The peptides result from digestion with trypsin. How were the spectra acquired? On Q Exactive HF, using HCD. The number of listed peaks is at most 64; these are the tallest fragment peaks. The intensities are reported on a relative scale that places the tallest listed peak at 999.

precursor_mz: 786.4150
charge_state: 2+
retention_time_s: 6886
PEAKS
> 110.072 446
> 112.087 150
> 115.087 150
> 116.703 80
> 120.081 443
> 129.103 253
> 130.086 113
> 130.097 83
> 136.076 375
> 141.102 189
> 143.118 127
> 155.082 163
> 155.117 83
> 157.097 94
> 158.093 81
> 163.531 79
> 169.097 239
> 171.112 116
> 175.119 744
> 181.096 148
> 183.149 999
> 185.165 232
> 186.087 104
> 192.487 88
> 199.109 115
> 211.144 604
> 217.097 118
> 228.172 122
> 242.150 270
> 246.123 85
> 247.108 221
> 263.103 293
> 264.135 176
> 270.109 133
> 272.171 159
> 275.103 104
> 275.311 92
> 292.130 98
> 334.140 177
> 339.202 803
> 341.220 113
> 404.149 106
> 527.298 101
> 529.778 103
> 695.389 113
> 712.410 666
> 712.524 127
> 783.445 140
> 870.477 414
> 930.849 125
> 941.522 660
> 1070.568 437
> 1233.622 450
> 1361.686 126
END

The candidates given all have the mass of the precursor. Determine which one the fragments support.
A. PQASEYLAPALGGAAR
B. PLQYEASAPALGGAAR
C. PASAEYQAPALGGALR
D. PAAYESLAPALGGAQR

B, PLQYEASAPALGGAAR. In terms of matched b and y ions, the counts are 3 for A, 10 for B, 2 for C and 2 for D.

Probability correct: 0.99
Fragment assignments:
  183.149 a2+
  339.202 b3+
  175.119 y1+
  712.410 y8+
  941.522 y11+
  211.144 b2+
  1233.622 y13+
  1070.568 y12+
  870.477 y10+
  136.076 immonium Y
  242.150 internal LQ
  169.097 internal AP
  141.102 internal AP-CO
  264.135 internal QY-CO
  112.087 immonium R-NH3
  783.445 y9+
  143.118 internal LG-CO
  1361.686 y14+
  171.112 internal LG
  695.389 y8-NH3+
  186.087 internal GGA
  527.298 y6-NH3+
  292.130 internal QY
  158.093 y1-NH3+